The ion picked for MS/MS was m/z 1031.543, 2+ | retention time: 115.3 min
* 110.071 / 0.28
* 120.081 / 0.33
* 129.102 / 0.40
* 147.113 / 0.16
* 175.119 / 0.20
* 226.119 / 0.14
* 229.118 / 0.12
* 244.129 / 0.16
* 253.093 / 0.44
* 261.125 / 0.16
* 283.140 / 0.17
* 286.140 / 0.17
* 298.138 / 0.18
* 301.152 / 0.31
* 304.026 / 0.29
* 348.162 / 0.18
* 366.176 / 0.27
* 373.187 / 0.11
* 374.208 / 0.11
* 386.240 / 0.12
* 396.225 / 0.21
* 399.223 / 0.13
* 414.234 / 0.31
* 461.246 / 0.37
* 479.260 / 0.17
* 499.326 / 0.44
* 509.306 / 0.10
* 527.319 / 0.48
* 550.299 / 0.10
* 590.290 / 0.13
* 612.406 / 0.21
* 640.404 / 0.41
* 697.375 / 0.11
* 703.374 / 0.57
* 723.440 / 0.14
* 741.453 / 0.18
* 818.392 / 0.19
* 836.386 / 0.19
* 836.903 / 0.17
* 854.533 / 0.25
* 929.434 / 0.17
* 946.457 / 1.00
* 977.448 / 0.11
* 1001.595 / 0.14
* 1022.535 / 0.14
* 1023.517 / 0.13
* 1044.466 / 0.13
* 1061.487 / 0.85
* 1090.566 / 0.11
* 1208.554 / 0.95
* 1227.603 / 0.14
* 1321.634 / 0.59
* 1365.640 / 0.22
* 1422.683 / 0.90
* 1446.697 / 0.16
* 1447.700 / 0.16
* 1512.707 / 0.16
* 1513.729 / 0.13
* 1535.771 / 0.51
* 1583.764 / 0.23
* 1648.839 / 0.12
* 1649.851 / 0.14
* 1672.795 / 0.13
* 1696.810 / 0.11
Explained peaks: y1 +R (175.119); y3 +QA (374.208); y4 +S (461.246); y5 +E (590.290); y6 +I (703.374); y7 +D (818.392); y8 +Q (946.457); y9 +N[+0.9840] (1061.487); y10 +F (1208.554); y11 +L (1321.634); y12 +T (1422.683); y13 +L (1535.771); y14 +L (1648.839); b3 +KGD (301.152); b4 +L (414.234); b5 +L (527.319); b6 +L (640.404); b7 +T (741.453); b8 +L (854.533); b9 +F (1001.595); y8-NH3 (929.434); y9-NH3 (1044.466); b3-H2O (283.140); b4-H2O (396.225); b5-H2O (509.306); b7-H2O (723.440); b10-NH3++ (550.299); a4 (386.240); a5 (499.326); a6 (612.406); p-H2O++ (1022.535); int. DL (229.118); int. GDL (286.140); int. GDLL (399.223); imm(F) (120.081); y14 13C (1649.851)
Proposed peptide: KGDLLLTLFN[+0.9840]QDIESQAR
Est. probability: 0.99
Chemical formula: C90H148N24O31; Intensity explained: 69%; Cleavages seen: 14 of 17; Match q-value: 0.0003; Observed mass: 2061.071 Da

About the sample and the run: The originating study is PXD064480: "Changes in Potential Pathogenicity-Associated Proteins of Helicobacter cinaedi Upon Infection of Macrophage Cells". The origin of the sample is Helicobacter cinaedi CCUG 18818 = ATCC BAA-847. The sample: strain: ATCC BAA-847. Protein cleavage by trypsin. Acquisition instrument: Q Exactive HF.